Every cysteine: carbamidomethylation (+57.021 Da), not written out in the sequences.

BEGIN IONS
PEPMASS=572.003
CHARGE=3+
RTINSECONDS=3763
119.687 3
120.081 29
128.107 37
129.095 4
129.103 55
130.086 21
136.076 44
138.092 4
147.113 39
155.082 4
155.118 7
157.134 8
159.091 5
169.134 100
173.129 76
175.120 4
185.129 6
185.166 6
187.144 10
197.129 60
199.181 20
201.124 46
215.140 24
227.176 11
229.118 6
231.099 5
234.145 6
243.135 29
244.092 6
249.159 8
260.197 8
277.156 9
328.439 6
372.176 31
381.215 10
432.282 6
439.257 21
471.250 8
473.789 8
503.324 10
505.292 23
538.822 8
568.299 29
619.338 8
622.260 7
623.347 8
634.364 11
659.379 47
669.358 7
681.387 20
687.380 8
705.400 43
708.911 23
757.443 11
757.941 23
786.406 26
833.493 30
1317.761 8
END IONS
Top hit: VTPVLEEIKAMATAIK, 99%
Theoretical neutral mass: 1712.9746 Da | Explained intensity: 50% | Cleavages seen: 11 of 15 | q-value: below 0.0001 | Protein: Prominin-1 (Prom1, O54990) | Protein's organism: Mus musculus
Fragment ions: 147.113 -> y1, 260.197 -> y2, 432.282 -> y4, 503.324 -> y5, 634.364 -> y6, 705.400 -> y7, 833.493 -> y8, 473.789 -> y9++, 1317.761 -> y12, 659.379 -> y12++, 708.911 -> y13++, 757.443 -> y14++, 201.124 -> b2, 505.292 -> b9++, 129.103 -> y1-H2O, 130.086 -> y1-NH3, 687.380 -> y7-H2O, 173.129 -> a2, 372.176 -> internal LEE, 439.257 -> internal PVLE, 568.299 -> internal PVLEE, 681.387 -> internal PVLEEI

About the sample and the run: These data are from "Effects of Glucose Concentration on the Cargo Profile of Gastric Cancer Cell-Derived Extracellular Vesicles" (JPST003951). The analysed material came from Mus musculus. Proteins were proteolysed with trypsin. Mass spectrometer: Q Exactive.